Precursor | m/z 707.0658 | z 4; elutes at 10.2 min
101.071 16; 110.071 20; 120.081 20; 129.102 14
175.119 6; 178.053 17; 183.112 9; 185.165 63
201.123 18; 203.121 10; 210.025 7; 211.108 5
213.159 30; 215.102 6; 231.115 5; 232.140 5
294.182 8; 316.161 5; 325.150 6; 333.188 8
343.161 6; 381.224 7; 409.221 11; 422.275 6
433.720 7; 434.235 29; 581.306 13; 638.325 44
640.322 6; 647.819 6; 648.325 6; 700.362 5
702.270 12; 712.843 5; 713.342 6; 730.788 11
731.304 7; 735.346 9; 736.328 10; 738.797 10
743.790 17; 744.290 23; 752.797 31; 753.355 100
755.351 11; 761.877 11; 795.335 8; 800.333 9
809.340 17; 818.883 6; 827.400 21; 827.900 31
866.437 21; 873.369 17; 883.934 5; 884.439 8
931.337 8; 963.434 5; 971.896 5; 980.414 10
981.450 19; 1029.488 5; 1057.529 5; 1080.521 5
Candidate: LSAHC(cam)SC(cam)DSRDNTLQVDIN(deam)GFTTGR (99%)
Modifications: carbamidomethylation on C5, carbamidomethylation on C7 and deamidation on N19 | Formula: C113H181N37O44S2 | Monoisotopic mass: 2824.2505 Da | Explained intensity: 61%
Identified fragments: 753.355 y7; 638.325 y6; 752.797 b13^2+; 434.235 y4; 744.290 b13-17^2+; 866.437 y8; 120.081 imm(F); 110.071 imm(H); 981.450 y9; 201.123 b2; 743.790 b13-18^2+; 873.369 b15^2+; 809.340 b14^2+; 101.071 imm(Q); 581.306 y5; 702.270 b12^2+; 409.221 b4; 980.414 b17^2+; 736.328 y7-17; 183.112 b2-18; 800.333 b14-18^2+; 735.346 y7-18; 333.188 y3; 931.337 b8; 433.720 y8^2+; 381.224 a4; 343.161 internal-QVD; 175.119 y1; 215.102 internal-VD; 1080.521 y10; 232.140 y2; 316.161 y3-17; 971.896 b17-17^2+

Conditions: Origin (species): Homo sapiens. Recombinant LAP of TGF-beta1 incubated with or without PAD2, digested and analysed by LC-MS/MS on a Q Exactive, including inclusion-list targeted MS/MS runs. The sample: material: recombinant latency-associated peptide of TGF-beta1; treatment: PAD2 citrullination. For digestion, trypsin was used. Frag. method: HCD.